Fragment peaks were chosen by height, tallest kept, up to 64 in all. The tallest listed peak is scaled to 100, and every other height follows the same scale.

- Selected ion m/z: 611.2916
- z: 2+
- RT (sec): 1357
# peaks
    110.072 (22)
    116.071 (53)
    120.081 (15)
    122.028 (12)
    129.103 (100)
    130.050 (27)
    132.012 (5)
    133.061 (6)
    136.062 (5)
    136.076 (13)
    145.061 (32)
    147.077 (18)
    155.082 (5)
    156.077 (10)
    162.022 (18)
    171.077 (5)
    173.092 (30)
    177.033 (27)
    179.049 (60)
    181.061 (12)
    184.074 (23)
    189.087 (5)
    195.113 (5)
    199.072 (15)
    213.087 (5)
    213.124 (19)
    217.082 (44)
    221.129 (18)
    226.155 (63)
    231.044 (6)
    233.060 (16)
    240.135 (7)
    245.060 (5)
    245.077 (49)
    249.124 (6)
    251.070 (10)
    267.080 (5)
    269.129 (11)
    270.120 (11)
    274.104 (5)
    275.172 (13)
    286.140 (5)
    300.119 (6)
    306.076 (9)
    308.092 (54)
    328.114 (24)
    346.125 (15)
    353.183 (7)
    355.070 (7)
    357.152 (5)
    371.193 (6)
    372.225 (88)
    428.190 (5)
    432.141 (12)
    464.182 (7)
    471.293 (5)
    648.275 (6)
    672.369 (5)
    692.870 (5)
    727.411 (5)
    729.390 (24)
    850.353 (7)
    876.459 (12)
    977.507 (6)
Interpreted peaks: 147.077 [y1], 275.172 [y2], 372.225 [y3], 471.293 [y4], 672.369 [y6], 729.390 [y7], 876.459 [y8], 977.507 [y9], 245.077 [b2], 346.125 [b3], 850.353 [b8], 130.050 [y1-NH3], 328.114 [b3-H2O], 217.082 [a2], 120.081 [imm. F]
Best hit: DETFGSNVPKQ, almost certain, 99%
Modified residues: none
Error: +1.1 ppm
Bonds covered: 8 of 10
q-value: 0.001
Taxon: Mus musculus
Precursor neutral mass: 1220.569 Da

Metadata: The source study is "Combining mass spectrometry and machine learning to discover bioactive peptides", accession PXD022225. The biological material was derived from Mus musculus. Peptidome map of seven metabolically active mouse tissues (liver, muscle, ileum, brain, pancreas, epididymal and subcutaneous fat) from four diabetes-research mouse groups: leptin receptor-deficient db/db versus db/+ on C57BL/KS, and C57BL/6J on low-fat versus high-fat diet, with 12 animals per group. The data were used to train a machine learning model that ranks candidate bioactive peptides, some of which were then tested for function. Experimental condition: material: liver; strain: C57BL/KS; genotype: Lepr db/+; health: lean control; time: age 15 weeks. Protease: none. Fragmentation: HCD.